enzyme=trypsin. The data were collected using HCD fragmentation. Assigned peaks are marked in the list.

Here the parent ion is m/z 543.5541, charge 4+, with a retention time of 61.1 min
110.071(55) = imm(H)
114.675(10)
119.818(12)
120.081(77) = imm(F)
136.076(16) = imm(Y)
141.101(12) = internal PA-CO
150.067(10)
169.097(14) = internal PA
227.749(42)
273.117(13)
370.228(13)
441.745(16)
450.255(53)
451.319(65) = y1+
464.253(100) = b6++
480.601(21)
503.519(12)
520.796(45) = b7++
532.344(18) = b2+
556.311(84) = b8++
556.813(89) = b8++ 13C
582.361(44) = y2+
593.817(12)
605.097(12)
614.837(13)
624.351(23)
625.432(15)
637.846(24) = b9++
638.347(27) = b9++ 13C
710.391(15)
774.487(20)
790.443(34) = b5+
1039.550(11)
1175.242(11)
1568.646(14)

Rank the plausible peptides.
  [+304.2071]-QVSNGHIAYFPAMK[+304.2071], probability 99%

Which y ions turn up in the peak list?
y1 and y2.

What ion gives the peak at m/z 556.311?
m/z 556.311 is labelled b8++, which refers to the first 8 residues (QVSNGHIA), charge 2+.

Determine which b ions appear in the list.
b2, b5, b6, b7, b8 and b9.

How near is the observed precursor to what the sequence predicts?
The mass error is +0.9 ppm, as the calculated m/z is 543.5536.